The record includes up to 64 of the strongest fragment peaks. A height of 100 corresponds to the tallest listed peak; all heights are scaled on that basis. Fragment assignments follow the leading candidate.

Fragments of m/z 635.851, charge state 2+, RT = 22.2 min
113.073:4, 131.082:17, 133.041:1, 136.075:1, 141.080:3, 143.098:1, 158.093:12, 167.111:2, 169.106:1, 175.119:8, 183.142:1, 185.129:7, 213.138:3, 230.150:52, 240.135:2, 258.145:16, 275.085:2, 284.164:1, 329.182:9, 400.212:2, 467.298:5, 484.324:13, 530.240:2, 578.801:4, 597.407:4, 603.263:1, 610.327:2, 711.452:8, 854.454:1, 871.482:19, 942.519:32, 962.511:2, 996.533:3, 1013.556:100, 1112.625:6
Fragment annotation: 175.119 is y1 | 484.324 is y4 | 597.407 is y5 | 711.452 is y6 | 871.482 is y7 | 942.519 is y8 | 1013.556 is y9 | 1112.625 is y10 | 258.145 is b2 | 329.182 is b3 | 158.093 is y1-NH3 | 467.298 is y4-NH3 | 854.454 is y7-NH3 | 996.533 is y9-NH3 | 240.135 is b2-H2O | 131.082 is a1 | 230.150 is a2
Candidate sequences:
1. [Carbamidomethyl]-TVAAC[Carbamidomethyl]NLPIVR (75%)
2. another sequence or form (25%)
Precursor neutral mass: 1269.687 Da

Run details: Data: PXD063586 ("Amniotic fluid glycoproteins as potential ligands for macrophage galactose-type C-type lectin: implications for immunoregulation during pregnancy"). Taxonomy: Homo sapiens. Experimental condition: material: amniotic fluid. Enzymatic digestion was performed using trypsin. The data come from Orbitrap Exploris 480.